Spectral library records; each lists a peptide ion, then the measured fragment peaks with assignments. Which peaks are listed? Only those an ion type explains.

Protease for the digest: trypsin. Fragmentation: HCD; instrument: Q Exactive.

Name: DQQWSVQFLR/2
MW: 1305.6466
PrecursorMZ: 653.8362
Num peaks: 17
101.072 92 Imm-Q
120.081 59 Imm-F
159.092 23 Imm-W
175.119 100 y1
227.067 19 b2-NH3
244.093 75 b2
288.203 24 y2
315.167 28 internal SVQ
355.125 18 b3-NH3
372.151 39 b3
435.272 21 y3
523.285 32 y8-H2O++
563.331 41 y4
662.400 27 y5
749.432 95 y6
935.511 85 y7
1063.570 47 y8
Est. probability: 0.90

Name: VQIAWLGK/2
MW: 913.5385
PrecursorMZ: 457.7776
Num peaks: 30
72.082 100 Imm-V
84.045 4 Imm-Q-NH3
84.082 8 Imm-K-NH3
86.097 59 Imm-L/I
101.072 3 Imm-Q
129.103 17 y1-H2O
130.087 4 y1-NH3
143.118 4 internal LG-CO
147.113 9 y1
157.133 3 internal IA-CO
159.092 8 Imm-W
171.112 3 internal LG
185.129 2 internal IA
186.125 2 y2-H2O
187.108 3 y2-NH3
200.140 4 a2
204.135 12 y2
211.108 15 b2-NH3
228.135 39 b2
242.150 5 internal QI
258.125 2 internal AW
317.219 15 y3
341.221 3 b3
371.208 10 internal IAW
484.293 3 internal IAWL
503.297 8 y4
574.335 16 y5
687.418 37 y6
798.453 10 y7-NH3
815.480 6 y7
Est. probability: 0.99

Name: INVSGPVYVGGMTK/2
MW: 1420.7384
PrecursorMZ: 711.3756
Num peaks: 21
104.053 6 Imm-M
129.103 24 y1-H2O
130.087 6 y1-NH3
136.076 14 Imm-Y
147.113 14 y1
169.133 8 internal PV-CO
186.124 11 internal NV-CO
197.129 6 internal PV
200.139 12 a2
211.108 10 b2-NH3
214.119 8 internal NV
228.135 100 b2
327.203 17 b3
397.208 5 b4-NH3
493.245 16 y5
592.313 12 y6
755.376 15 y7
951.500 22 y9
1008.521 32 y10
1095.552 52 y11
1194.622 21 y12
Est. probability: 0.99

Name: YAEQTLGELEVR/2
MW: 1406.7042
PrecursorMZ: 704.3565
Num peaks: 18
101.071 22 Imm-Q
102.056 11 Imm-E
136.076 53 Imm-Y
175.119 37 y1
207.113 47 a2
235.108 53 b2
274.188 38 y2
329.147 11 internal AEQ
364.151 17 b3
516.316 22 y4
645.360 13 y5
695.357 15 p-H2O++
702.379 100 y6
815.464 48 y7
916.510 67 y8
1027.534 18 y9-NH3
1044.569 29 y9
1173.611 20 y10
Est. probability: 0.90

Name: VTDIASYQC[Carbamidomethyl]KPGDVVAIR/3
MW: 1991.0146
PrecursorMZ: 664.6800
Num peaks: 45
173.128 40 a2
175.119 12 y1
183.112 7 b2-H2O
201.123 46 b2
217.082 6 internal TD
229.119 7 internal DI
264.134 7 internal YQ-CO
289.133 18 internal C[Carbamidomethyl]K
292.129 8 internal YQ
298.140 27 b3-H2O
300.155 6 internal DIA
316.150 41 b3
330.166 8 internal TDI
359.240 6 y3
369.176 2 internal PGDV
379.160 4 internal SYQ
387.187 5 internal DIAS
401.240 14 a4
413.744 4 y8++
417.190 4 internal QC[Carbamidomethyl]K
429.234 7 b4
452.160 2 internal YQC[Carbamidomethyl]
458.306 4 y4
477.790 5 y9++
500.268 2 b5
539.192 2 internal SYQC[Carbamidomethyl]
557.375 18 y5
557.806 10 y10++
612.829 9 y11-H2O++
613.327 15 y11-NH3++
621.837 9 y11++
703.366 18 y12++
729.426 7 y7
746.882 59 y13++
773.395 8 y14-H2O++
782.401 98 y14++
826.477 100 y8
838.942 32 y15++
887.945 5 y16-NH3++
896.456 85 y16++
937.976 3 y17-H2O++
946.981 38 y17++
954.581 12 y9
1114.601 18 y10
1242.659 5 y11
Est. probability: 0.99